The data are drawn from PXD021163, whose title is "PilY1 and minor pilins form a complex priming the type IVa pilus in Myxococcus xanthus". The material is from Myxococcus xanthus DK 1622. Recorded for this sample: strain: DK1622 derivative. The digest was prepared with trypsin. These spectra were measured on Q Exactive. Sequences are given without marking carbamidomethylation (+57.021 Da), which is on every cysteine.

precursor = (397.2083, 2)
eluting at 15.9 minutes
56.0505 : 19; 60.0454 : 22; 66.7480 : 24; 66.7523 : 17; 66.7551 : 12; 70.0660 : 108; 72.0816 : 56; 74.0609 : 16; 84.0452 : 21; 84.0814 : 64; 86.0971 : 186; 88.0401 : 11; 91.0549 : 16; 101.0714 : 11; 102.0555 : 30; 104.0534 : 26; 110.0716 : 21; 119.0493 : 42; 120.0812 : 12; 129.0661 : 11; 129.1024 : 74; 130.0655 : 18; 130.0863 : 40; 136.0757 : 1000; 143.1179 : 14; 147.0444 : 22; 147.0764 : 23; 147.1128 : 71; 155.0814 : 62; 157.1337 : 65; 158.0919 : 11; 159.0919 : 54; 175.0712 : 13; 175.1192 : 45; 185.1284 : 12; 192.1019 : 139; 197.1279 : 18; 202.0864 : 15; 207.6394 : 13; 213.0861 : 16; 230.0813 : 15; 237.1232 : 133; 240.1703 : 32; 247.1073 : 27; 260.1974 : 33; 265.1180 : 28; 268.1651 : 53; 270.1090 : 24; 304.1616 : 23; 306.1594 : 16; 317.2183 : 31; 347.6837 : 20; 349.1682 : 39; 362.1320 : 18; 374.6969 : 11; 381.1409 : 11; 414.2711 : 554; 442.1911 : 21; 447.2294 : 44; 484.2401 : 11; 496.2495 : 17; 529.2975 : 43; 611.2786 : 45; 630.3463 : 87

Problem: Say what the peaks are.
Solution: 147.1128 y1 +K, 260.1974 y2 +I, 317.2183 y3 +G, 414.2711 y4 +P, 207.6394 y4++, 529.2975 y5 +D, 630.3463 y6 +T, 265.1180 b2 +YT, 129.1024 y1-H2O, 130.0863 y1-NH3, 247.1073 b2-H2O, 362.1320 b3-H2O, 237.1232 a2, 155.0814 PG internal, 213.0861 DP internal, 268.1651 PGI internal, 270.1090 DPG internal, 70.0660 immonium P, 74.0609 immonium T, 84.0814 immonium K-NH3, 86.0971 immonium L/I, 88.0401 immonium D, 136.0757 immonium Y

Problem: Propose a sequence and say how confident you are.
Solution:
1) YTDPGIK	99%

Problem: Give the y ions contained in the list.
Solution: y1, y2, y3, y4, y5 and y6.

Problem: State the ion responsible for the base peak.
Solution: m/z 136.0757 is immonium Y: the immonium ion of tyrosine.

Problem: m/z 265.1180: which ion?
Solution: The peak at m/z 265.1180 is the ion b2, which here means the first 2 residues (YT), charge 1+.

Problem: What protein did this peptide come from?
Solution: Outer membrane protein beta-barrel domain-containing protein (MXAN_5716, Q1D0G9), residues 105 to 111.